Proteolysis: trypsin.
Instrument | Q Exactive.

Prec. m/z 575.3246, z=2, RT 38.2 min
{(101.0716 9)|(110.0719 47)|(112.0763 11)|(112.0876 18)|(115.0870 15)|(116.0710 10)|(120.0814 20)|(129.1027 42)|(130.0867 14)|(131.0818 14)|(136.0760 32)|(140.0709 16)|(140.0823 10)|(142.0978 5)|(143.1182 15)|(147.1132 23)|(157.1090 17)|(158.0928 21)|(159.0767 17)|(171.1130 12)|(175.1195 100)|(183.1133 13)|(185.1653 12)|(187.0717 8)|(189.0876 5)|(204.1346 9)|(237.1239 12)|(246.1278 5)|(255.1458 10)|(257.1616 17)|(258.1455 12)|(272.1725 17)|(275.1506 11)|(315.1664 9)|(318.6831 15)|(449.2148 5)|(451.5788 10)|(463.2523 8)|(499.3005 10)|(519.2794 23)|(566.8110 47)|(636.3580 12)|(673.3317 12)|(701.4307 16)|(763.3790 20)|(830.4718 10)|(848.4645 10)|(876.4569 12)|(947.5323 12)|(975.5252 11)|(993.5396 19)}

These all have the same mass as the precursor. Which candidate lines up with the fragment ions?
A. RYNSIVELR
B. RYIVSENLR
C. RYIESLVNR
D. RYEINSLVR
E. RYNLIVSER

Result: D, RYEINSLVR. Looking at matched b and y ions, we get 4 for A, 4 for B, 4 for C, 8 for D and 4 for E.

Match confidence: 99%
Fragment matches: immonium R-NH3 (112.0876), immonium Y (136.0760), y1-H2O (157.1090), y1-NH3 (158.0928), y1 (175.1195), y2-NH3 (257.1616), int INS (315.1664), b3 (449.2148), p-NH3 2+ (566.8110), y6 (701.4307), b6 (763.3790), y7 (830.4718), a7 (848.4645), b7 (876.4569), a8 (947.5323), b8 (975.5252), y8 (993.5396)